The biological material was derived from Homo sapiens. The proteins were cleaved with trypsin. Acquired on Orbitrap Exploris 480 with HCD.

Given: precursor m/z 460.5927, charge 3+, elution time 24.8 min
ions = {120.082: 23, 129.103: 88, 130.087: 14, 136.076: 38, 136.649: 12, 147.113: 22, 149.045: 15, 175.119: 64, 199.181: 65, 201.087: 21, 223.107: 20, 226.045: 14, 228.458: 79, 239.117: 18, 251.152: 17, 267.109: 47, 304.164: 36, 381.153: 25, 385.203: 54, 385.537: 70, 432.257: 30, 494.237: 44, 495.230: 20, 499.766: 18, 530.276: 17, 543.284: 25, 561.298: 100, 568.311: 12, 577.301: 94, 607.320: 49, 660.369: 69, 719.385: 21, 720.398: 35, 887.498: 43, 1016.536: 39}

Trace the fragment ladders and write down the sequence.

The precursor sits at m/z 460.5927 with charge 3+, so the neutral mass is 1378.756 Da.

Reading the y ions from the C-terminus, with water plus a proton (19.018) as the start:
y1 175.119: +156.101 = R
y2 304.164: +129.045 = E
y3 432.257: +128.093 = K
y4 561.298: +129.041 = E
y5 660.369: +99.071 = V
y7 887.498: +227.129 = a gap consistent with A + R, or L/I + N, or Q + V
y8 1016.536: +129.038 = E
Gap from the last y ion to MH+: 363.23 = a gap of unknown composition

b ions in order from the N-terminus, measured from a proton (1.007):
b(n) 607.320: +606.313 = a gap of unknown composition
b(n) 720.398: +113.078 = L/I

From b 607.320, y 887.498 and the neutral mass: 114.05 = N

What the steps support is <gap 363.23>ENLVEKER; they leave the rest open. Leu and Ile weigh the same, so both are written L.

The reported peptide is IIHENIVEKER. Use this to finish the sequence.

Gap 363.23 -> IIH (363.227)
Peptide mass: 1378.757 Da (calculated).

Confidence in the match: 99%
Assignments:
y4 561.298
y9++ 577.301
y9+++ isotope 385.537
y5 660.369
a2 199.181
y1 175.119
y9+++ 385.203
b5 607.320
int HE 267.109
int IHEN 494.237
y7 887.498
y8 1016.536
y2 304.164
b6 720.398
y3 432.257
y4-H2O 543.284
int HEN 381.153
y8-H2O++ 499.766
int IH 251.152